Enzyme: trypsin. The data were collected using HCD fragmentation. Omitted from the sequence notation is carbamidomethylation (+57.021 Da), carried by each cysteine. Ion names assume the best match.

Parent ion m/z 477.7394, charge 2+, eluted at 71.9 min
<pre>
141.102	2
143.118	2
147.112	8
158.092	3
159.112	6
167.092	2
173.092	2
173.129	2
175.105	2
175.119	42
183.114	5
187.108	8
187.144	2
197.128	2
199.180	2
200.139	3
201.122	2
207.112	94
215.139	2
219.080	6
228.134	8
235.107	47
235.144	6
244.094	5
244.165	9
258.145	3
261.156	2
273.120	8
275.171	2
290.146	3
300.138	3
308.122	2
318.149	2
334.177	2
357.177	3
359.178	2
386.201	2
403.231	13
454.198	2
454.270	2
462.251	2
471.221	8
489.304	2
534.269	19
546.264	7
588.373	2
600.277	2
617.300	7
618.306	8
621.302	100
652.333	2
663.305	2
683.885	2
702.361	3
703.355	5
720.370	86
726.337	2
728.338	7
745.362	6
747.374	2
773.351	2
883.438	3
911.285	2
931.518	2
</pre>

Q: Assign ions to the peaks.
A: y1-NH3+ (158.092), internal VS-CO (159.112), y1+ (175.119), internal VS (187.108), a2+ (207.112), internal SM (219.080), b2+ (235.107), y2-NH3+ (273.120), y2+ (290.146), internal VSM-H2O (300.138), internal VSM (318.149), b3+ (334.177), y3-NH3+ (386.201), y3+ (403.231), y4+ (534.269), y5+ (621.302), y6-H2O+ (702.361), y6+ (720.370), y7+ (883.438)

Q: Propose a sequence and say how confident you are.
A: AYVSMIDR
ID confidence: very high
Probable second peptide in the scan: NLNEIVQANQER (3+), giving b2+ (228.134), b4+ (471.221), y4+ (546.264), y5+ (617.300), y6+ (745.362)